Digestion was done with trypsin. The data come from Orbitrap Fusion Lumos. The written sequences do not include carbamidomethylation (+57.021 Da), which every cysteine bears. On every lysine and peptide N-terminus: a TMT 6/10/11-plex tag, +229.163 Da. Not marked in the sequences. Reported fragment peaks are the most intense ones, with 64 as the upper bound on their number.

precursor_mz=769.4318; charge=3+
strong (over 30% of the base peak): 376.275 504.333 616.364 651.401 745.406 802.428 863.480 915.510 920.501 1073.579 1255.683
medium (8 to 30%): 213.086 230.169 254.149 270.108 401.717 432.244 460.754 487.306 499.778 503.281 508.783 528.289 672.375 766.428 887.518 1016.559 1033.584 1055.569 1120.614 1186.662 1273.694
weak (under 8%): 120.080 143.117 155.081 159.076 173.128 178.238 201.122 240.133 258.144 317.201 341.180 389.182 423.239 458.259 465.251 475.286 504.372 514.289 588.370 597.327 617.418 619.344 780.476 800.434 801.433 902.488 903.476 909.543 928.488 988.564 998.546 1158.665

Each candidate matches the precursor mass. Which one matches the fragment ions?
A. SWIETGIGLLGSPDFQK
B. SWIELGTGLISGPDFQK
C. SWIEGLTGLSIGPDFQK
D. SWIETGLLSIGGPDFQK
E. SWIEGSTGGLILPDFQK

C - SWIEGLTGLSIGPDFQK.

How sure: almost certain
Annotated peaks:
mz,ion
120.080,imm F
155.081,internal GP
159.076,internal TG
173.128,internal LS-CO
201.122,internal LS
213.086,internal PD
230.169,whole tag
240.133,internal GLS-H2O
258.144,internal GLS
270.108,internal GPD
317.201,b1
376.275,y1
423.239,y5-H2O 2+
432.244,y5 2+
460.754,y6 2+
475.286,a2
487.306,y2-NH3
503.281,b2
504.333,y2
508.783,y7-NH3 2+
588.370,a3
616.364,b3
651.401,y3
745.406,b4
766.428,y4
802.428,b5
863.480,y5
887.518,a6
902.488,y6-H2O
903.476,y6-NH3
915.510,b6
920.501,y6
988.564,a7
998.546,b7-H2O
1016.559,b7
1033.584,y7
1055.569,b8-H2O
1073.579,b8
1120.614,y8
1158.665,a9
1186.662,b9
1255.683,b10-H2O
1273.694,b10